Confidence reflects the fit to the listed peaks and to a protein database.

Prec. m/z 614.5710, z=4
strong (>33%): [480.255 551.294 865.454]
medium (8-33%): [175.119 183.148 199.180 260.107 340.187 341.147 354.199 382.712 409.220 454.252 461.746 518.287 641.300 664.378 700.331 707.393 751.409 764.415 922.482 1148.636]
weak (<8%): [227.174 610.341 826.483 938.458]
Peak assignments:
  175.119 y1
  409.220 y3
  480.255 y4
  551.294 y5
  664.378 y6
  751.409 y7
  865.454 y8
  1148.636 y11
  260.107 b2
  700.331 b6
  199.180 internal LI-28
  227.174 internal LI
  340.187 internal PIE
Peptide candidates:
1) VC(+57.02)PIETPEGPNIGLINSLAAYAR: 90%
Molecular formula: C108H175N29O34S; Theoretical neutral mass: 2454.2577 Da; Error: -1.1 ppm; Explained intensity: 63%; Measured neutral mass: 2454.255 Da

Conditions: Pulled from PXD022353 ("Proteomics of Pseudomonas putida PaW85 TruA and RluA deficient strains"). Sample from Pseudomonas putida KT2440. Digestion: trypsin. Spectra were acquired on LTQ Orbitrap XL.